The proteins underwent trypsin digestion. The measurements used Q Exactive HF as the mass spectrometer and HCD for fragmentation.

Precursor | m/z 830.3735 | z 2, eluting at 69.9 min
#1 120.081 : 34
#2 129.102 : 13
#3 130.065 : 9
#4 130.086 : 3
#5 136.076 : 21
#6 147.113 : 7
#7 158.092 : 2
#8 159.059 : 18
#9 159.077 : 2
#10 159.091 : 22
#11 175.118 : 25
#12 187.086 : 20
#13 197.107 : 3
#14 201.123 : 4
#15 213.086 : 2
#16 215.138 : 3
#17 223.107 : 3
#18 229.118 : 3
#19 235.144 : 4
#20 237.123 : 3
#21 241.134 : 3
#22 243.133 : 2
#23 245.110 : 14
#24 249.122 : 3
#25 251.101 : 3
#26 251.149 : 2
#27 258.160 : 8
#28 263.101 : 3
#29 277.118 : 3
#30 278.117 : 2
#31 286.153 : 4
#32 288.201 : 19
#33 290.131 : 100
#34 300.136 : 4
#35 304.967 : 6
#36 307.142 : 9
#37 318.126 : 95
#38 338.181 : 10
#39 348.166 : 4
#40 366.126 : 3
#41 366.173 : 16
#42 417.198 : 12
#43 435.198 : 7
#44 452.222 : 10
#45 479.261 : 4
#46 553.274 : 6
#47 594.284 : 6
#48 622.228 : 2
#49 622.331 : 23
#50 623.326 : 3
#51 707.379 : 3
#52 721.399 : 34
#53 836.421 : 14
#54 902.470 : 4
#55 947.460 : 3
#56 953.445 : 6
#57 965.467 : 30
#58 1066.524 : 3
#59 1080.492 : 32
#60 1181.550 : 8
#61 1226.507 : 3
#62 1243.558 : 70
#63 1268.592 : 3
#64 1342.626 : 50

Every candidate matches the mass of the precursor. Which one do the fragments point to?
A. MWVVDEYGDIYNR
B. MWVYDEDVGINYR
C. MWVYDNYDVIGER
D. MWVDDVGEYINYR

B, namely MWVYDEDVGINYR. Matched fragment ions of the b and y series: 6 for A, 12 for B, 7 for C and 7 for D.

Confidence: very high, 99%
Labelled peaks:
  136.076 Y immonium
  158.092 y1-17
  159.091 W immonium
  175.118 y1
  258.160 WV-28 internal
  286.153 WV internal
  290.131 a2
  318.126 b2
  338.181 y2
  417.198 b3
  435.198 y3-17
  452.222 y3
  622.331 y5
  721.399 y6
  836.421 y7
  947.460 y8-18
  965.467 y8
  1080.492 y9
  1243.558 y10
  1342.626 y11